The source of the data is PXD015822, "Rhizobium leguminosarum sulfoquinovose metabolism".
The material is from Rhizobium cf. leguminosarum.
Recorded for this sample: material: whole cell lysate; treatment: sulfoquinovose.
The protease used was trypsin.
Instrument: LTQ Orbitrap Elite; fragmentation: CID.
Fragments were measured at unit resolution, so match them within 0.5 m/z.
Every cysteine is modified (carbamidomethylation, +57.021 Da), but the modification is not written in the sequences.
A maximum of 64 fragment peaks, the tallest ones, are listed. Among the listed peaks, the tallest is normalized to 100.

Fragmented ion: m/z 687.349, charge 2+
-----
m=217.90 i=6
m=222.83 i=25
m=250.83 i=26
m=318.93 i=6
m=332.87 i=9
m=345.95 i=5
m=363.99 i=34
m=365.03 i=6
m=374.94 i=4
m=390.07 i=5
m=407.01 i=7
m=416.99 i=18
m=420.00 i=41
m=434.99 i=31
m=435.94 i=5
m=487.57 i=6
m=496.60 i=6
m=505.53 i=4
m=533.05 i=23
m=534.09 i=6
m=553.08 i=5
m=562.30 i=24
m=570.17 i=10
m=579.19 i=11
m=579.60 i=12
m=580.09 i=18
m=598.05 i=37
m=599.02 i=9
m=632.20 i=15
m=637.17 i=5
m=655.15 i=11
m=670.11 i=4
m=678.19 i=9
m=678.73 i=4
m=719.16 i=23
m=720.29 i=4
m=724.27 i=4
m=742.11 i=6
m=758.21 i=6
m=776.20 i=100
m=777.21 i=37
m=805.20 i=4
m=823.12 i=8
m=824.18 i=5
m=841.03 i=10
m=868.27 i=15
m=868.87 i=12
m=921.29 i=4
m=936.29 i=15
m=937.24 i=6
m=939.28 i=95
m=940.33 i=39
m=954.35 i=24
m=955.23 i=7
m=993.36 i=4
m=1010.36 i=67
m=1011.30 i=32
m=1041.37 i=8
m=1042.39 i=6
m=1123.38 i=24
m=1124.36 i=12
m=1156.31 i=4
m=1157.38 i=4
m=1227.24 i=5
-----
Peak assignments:
y(8)	776.20
y(9)	939.28
y(10)	1010.36
y(4)	420.00
y(9) M+1	940.33
y(8) M+1	777.21
b(5)	598.05
b(3)	363.99
y(10) M+1	1011.30
b(4)	434.99
b(2)	250.83
a(2)	222.83
b(9)	954.35
y(11)++	562.30
y(11)	1123.38
y(7)	719.16
y(5)	533.05
b(4)-H2O	416.99
b(5)-H2O	580.09
y(6)	632.20
b(9)-H2O	936.29
y(11) M+1	1124.36
b(6)	655.15
a(5)	570.17
p-H2O++	678.19
b(5) M+1	599.02
y(3)	332.87
b(8)-H2O	823.12
b(10)	1041.37
a(4)	407.01
b(9) M+1	955.23
y(8)-H2O	758.21
b(10) M+1	1042.39
b(7)	742.11
y(10)-H2O++	496.60
y(2)	217.90
b(3) M+1	365.03
y(5) M+1	534.09
b(9)-H2O M+1	937.24
b(3)-H2O	345.95
b(4) M+1	435.94
b(6)-H2O	637.17
b(8)-H2O M+1	824.18
y(11)-H2O++	553.08
b(11)	1156.31
y(7) M+1	720.29
y(9)-H2O	921.29
y(10)-NH3	993.36
b(7)-H2O	724.27
b(11) M+1	1157.38
y(10)++	505.53
Possible sequences: {"SYLAYGSVLSDAK": "99%"}
Mods: none
Chemical formula: C62H96N14O21
Intensity explained: 91%
Cleavages seen: 10 of 12
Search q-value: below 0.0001